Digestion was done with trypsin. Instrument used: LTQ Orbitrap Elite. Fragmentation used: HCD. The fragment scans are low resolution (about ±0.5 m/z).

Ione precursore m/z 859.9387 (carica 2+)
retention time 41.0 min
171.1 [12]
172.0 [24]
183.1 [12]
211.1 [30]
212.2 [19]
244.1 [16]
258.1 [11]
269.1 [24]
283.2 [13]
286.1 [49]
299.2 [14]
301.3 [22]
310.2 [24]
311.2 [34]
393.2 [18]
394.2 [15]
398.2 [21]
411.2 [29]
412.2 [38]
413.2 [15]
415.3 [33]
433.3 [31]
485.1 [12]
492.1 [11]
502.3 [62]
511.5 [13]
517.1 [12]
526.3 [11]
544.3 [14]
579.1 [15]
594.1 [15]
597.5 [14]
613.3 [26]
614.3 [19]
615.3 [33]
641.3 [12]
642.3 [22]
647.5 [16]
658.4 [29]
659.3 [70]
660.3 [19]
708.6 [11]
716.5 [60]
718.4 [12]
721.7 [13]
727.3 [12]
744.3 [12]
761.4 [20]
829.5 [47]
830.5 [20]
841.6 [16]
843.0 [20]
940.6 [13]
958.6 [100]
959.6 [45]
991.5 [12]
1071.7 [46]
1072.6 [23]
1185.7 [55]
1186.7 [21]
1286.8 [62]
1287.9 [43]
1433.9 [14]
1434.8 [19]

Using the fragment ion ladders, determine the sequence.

Neutral precursor mass: 1717.863 Da, from m/z 859.9387 at charge 2+.

From the C-terminus, the y series, with water plus one proton (19.018) as its origin:
y2 244.1: +225.1 = a mass that would fit K/Q + P
y3 301.3: +57.2 = G
y5 502.3: +201.0 = a mass that would fit N + S
y6 615.3: +113.0 = L/I
y7 716.5: +101.2 = T
y8 829.5: +113.0 = L/I
y9 958.6: +129.1 = E
y10 1071.7: +113.1 = L/I
y11 1185.7: +114.0 = N
y12 1286.8: +101.1 = T
y13 1433.9: +147.1 = F
MH+ exceeds the last y ion by 285.0, corresponding to a mass that would fit E + R, or V + W

b series read N-terminus first; origin at a proton (1.007):
b2 172.0: +171.0 = a mass that would fit G + N
b3 286.1: +114.1 = N
b4 433.3: +147.2 = F
b ion 761.4: +328.1 = an unresolved gap

That gives [171.0 Da]NFTNLELTL[201.0 Da]G[225.1 Da]; these steps do not settle the rest. L stands for leucine or isoleucine, which have the same mass.

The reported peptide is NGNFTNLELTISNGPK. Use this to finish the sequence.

The gap of 171.0 is NG, calculated 171.064.
The gap of 201.0 is SN, calculated 201.075.
The gap of 225.1 is PK, calculated 225.148.
Calculated mass 1717.864 Da; observed 1717.863 Da.

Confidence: confident, 99%
Ion assignments: 172.0 b2+; 244.1 y2+; 258.1 a3+; 269.1 b3-NH3+; 283.2 y3-H2O+; 286.1 b3+; 301.3 y3+; 398.2 y4-NH3+; 415.3 y4+ or b4-H2O+; 433.3 b4+; 502.3 y5+; 597.5 y6-H2O+; 615.3 y6+; 708.6 y13-H2O++; 716.5 y7+; 761.4 b7+; 829.5 y8+; 830.5 y8+ M+1; 958.6 y9+; 959.6 y9+ M+1; 1071.7 y10+; 1072.6 y10+ M+1; 1185.7 y11+; 1186.7 y11+ M+1; 1286.8 y12+; 1287.9 y12+ M+1; 1433.9 y13+